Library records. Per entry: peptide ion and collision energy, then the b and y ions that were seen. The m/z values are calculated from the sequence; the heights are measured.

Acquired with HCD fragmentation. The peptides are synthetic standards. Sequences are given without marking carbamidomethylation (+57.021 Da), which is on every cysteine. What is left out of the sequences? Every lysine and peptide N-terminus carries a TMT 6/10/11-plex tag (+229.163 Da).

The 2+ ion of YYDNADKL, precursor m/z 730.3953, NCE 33
393.23 [49%] <b1>,
489.36 [100%] <y2>,
556.30 [14%] <b2>,
604.39 [10%] <y3>,
664.85 [24%] <b7 2+>,
671.32 [62%] <b3>,
675.42 [8%] <y4>,
785.37 [8%] <b4>,
789.47 [38%] <y5>,
856.40 [7%] <b5>,
904.49 [11%] <y6>,
971.43 [41%] <b6>,
1067.56 [19%] <y7>

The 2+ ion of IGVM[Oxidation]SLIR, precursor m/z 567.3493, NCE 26
175.12 [100%] <y1>,
288.20 [64%] <y2>,
343.25 [58%] <b1>,
400.28 [9%] <b2>,
488.32 [18%] <y4>,
499.34 [12%] <b3>,
646.38 [7%] <b4>,
733.41 [23%] <b5>,
734.42 [10%] <y6>,
791.44 [53%] <y7>,
846.50 [84%] <b6>,
959.58 [51%] <b7>

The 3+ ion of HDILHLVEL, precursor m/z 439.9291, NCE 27
132.10 [18%] <y1>,
184.12 [1%] <b1 2+>,
241.63 [2%] <b2 2+>,
261.14 [2%] <y2>,
298.17 [1%] <b3 2+>,
367.23 [2%] <b1>,
423.25 [100%] <b5 2+>,
479.79 [65%] <b6 2+>,
482.26 [5%] <b2>,
529.32 [24%] <b7 2+>,
593.84 [32%] <b8 2+>,
595.34 [3%] <b3>,
708.42 [19%] <b4>,
845.48 [4%] <b5>

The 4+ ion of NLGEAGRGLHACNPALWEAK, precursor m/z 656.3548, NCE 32
344.21 [2%] <b1>,
376.28 [35%] <y1>,
381.72 [7%] <y4 2+>,
412.23 [5%] <b10 3+>,
435.91 [3%] <b11 3+>,
447.31 [76%] <y2>,
457.30 [1%] <b2>,
489.26 [8%] <b12 3+>,
522.31 [6%] <y7 2+>,
527.27 [100%] <b13 3+>,
549.32 [6%] <b9 2+>,
559.62 [69%] <b14 3+>,
576.36 [75%] <y3>,
583.30 [82%] <b15 3+>,
617.85 [14%] <b10 2+>,
620.99 [14%] <b16 3+>,
643.36 [7%] <b4>,
653.36 [13%] <b11 2+>,
683.02 [7%] <b17 3+>,
726.04 [7%] <b18 3+>,
733.38 [7%] <b12 2+>,
762.43 [69%] <y4>,
790.40 [57%] <b13 2+>,
838.93 [6%] <b14 2+>,
874.45 [44%] <b15 2+>,
875.52 [28%] <y5>,
930.99 [33%] <b16 2+>,
946.56 [3%] <y6>,
1024.03 [3%] <b17 2+>

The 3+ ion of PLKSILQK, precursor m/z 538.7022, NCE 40
327.22 [2%] <b1>,
376.28 [44%] <y1>,
399.29 [19%] <b3 2+>,
440.31 [14%] <b2>,
442.80 [39%] <b4 2+>,
499.34 [33%] <b5 2+>,
504.33 [33%] <y2>,
555.89 [20%] <b6 2+>,
587.90 [15%] <y6 2+>,
617.42 [45%] <y3>,
619.92 [13%] <b7 2+>,
644.44 [8%] <y7 2+>,
730.50 [100%] <y4>,
797.56 [5%] <b3>,
817.53 [29%] <y5>,
884.60 [7%] <b4>,
997.68 [6%] <b5>,
1110.77 [5%] <b6>,
1174.79 [2%] <y6>,
1238.82 [2%] <b7>